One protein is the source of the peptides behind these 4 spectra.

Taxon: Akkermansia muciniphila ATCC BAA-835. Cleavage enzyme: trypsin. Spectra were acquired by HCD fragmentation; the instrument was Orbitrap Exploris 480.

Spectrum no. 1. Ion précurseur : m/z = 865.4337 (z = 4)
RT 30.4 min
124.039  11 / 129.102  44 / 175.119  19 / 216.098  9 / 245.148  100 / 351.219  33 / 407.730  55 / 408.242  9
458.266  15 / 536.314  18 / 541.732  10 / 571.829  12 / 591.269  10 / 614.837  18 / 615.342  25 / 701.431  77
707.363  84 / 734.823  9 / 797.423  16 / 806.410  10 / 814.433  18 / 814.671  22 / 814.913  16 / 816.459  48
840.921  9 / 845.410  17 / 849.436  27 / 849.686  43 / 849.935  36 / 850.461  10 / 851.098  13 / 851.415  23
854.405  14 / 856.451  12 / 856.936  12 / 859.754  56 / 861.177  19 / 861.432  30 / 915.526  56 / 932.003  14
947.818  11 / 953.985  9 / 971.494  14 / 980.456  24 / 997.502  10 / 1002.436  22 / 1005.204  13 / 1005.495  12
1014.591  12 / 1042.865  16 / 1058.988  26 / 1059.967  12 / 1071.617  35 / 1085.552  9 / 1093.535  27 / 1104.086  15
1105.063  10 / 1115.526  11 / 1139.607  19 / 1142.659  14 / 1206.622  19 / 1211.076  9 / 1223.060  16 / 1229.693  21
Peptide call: GM[Oxidation]KNTAEGYNVATDKYEDLLSAGVVDPTKVTR
Chance of being right: 99%
Annotated peaks:
- 175.119: y1
- 216.098: internal NT
- 351.219: y6 2+
- 458.266: y8 2+
- 536.314: y10 2+
- 541.732: b10 2+
- 571.829: y11 2+
- 591.269: b11 2+
- 615.342: y12 2+
- 701.431: y6
- 734.823: b14 2+
- 816.459: y7
- 849.436: precursor-CH4SO 4+
- 849.686: precursor-CH4SO 4+ M+1
- 849.935: precursor-CH4SO 4+ M+2
- 850.461: y16 2+
- 861.177: precursor-NH3 4+
- 861.432: precursor-NH3 4+ M+1
- 915.526: y8
- 932.003: y17 2+
- 1002.436: b18 2+
- 1014.591: y9
- 1042.865: y29 3+
- 1058.988: b19 2+
- 1071.617: y10
- 1085.552: y30 3+
- 1104.086: y20 2+
- 1115.526: b20 2+
- 1139.607: y21 2+
- 1142.659: y11
- 1223.060: b23 2+
- 1229.693: y12

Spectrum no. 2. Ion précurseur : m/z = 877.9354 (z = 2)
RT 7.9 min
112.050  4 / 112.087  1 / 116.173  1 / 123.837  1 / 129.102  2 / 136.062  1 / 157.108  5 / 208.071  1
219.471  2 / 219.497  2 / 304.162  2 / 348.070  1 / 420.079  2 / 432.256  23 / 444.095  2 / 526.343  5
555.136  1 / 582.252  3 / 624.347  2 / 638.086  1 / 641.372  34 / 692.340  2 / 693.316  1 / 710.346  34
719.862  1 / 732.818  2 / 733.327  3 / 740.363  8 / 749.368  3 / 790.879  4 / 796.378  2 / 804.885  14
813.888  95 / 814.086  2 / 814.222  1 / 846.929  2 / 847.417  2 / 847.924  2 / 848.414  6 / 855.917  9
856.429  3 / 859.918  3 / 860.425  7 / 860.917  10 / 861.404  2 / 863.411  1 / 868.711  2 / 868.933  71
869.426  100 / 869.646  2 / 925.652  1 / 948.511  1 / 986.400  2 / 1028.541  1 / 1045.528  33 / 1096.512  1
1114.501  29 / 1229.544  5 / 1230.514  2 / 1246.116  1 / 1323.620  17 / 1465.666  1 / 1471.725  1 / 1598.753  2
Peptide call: RQIKDTTSDYDREK
Chance of being right: 99%
Annotated peaks:
- 112.087: imm. R-NH3
- 129.102: y1-H2O
- 432.256: y3
- 526.343: b4
- 624.347: b5-NH3
- 641.372: b5
- 692.340: y5-H2O
- 693.316: y5-NH3
- 710.346: y5
- 740.363: b12 2+
- 790.879: y13-H2O 2+
- 796.378: b13-NH3 2+
- 804.885: b13 2+
- 868.933: precursor-H2O 2+
- 869.426: precursor-NH3 2+
- 1045.528: b9
- 1114.501: y9
- 1323.620: b11
- 1598.753: y13

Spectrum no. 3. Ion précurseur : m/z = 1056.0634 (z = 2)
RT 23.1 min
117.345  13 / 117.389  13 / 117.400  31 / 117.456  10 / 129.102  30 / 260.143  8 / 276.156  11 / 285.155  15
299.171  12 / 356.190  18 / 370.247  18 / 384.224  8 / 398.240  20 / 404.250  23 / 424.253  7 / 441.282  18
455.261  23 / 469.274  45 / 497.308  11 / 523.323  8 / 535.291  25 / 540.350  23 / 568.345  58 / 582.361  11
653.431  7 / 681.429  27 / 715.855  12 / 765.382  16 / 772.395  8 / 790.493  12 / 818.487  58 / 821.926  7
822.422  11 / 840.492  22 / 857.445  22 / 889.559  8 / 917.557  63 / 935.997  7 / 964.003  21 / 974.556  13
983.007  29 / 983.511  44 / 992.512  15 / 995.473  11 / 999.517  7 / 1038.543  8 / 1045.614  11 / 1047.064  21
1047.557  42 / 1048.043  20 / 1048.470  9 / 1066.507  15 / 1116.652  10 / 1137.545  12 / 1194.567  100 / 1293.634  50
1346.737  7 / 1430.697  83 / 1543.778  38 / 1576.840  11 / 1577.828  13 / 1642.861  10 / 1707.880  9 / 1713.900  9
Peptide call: LAGGVAVIHVGAATETEMKEK
Chance of being right: 99%
Annotated peaks:
- 129.102: y1-H2O
- 260.143: internal MK
- 276.156: y2
- 285.155: internal AGGV
- 299.171: b4
- 370.247: a5
- 398.240: b5
- 404.250: y3
- 441.282: a6
- 469.274: b6
- 535.291: y4
- 540.350: a7
- 568.345: b7
- 653.431: a8
- 681.429: b8
- 715.855: y13 2+
- 765.382: y6
- 772.395: y14 2+
- 790.493: a9
- 818.487: b9
- 821.926: y15 2+
- 822.422: y15 2+ M+1
- 857.445: y16 2+
- 889.559: a10
- 917.557: b10
- 964.003: y19 2+
- 983.007: b20 2+
- 983.511: b20 2+ M+1
- 995.473: y8
- 999.517: y20 2+
- 1045.614: b12
- 1047.064: precursor-H2O 2+
- 1047.557: precursor-NH3 2+
- 1066.507: y9
- 1116.652: b13
- 1137.545: y10
- 1194.567: y11
- 1293.634: y12
- 1346.737: b15
- 1430.697: y13
- 1543.778: y14
- 1576.840: b17
- 1707.880: b18

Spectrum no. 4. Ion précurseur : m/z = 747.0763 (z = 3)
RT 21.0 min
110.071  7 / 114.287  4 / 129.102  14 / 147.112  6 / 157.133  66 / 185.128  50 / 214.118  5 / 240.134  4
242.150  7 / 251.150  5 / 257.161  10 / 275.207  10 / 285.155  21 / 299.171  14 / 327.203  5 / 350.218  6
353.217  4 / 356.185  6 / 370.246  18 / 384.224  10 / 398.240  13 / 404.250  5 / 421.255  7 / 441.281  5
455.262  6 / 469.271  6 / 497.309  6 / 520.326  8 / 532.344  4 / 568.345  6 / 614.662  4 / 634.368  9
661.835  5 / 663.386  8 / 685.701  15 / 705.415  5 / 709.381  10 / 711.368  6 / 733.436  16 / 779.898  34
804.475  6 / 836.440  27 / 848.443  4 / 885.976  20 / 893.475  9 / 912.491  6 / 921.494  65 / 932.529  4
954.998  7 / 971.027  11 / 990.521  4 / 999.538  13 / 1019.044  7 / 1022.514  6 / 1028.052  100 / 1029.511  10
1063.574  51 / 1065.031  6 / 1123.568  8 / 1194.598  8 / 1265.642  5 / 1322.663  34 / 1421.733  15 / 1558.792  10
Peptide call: LAGGVAVIHVGAATETEMKEKK
Chance of being right: 99%
Annotated peaks:
- 110.071: imm. H
- 129.102: y1-H2O
- 147.112: y1
- 157.133: a2
- 185.128: b2
- 214.118: internal GGV
- 242.150: b3
- 251.150: internal IH
- 275.207: y2
- 285.155: internal AGGV
- 299.171: b4
- 327.203: internal GVAV
- 350.218: internal VIH
- 370.246: a5
- 398.240: b5
- 404.250: y3
- 421.255: internal AVIH
- 532.344: y4
- 568.345: b7
- 661.835: y12 2+
- 663.386: y5
- 685.701: y20 3+
- 709.381: y21 3+
- 711.368: y13 2+
- 779.898: y14 2+
- 836.440: y15 2+
- 885.976: y16 2+
- 893.475: y7
- 912.491: y17-H2O 2+
- 921.494: y17 2+
- 971.027: y18 2+
- 999.538: y19 2+
- 1019.044: y20-H2O 2+
- 1022.514: y8
- 1028.052: y20 2+
- 1063.574: y21 2+
- 1123.568: y9
- 1194.598: y10
- 1265.642: y11
- 1322.663: y12
- 1421.733: y13
- 1558.792: y14

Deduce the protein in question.
Chaperonin GroEL (groEL, B2UKV8).

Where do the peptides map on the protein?
RQIKDTTSDYDREK (350-363), LAGGVAVIHVGAATETEMKEK (371-391), LAGGVAVIHVGAATETEMKEKK (371-392), GMKNTAEGYNVATDKYEDLLSAGVVDPTKVTR (469-500).

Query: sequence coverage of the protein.
The covered part amounts to 68 of 550 residues (12%).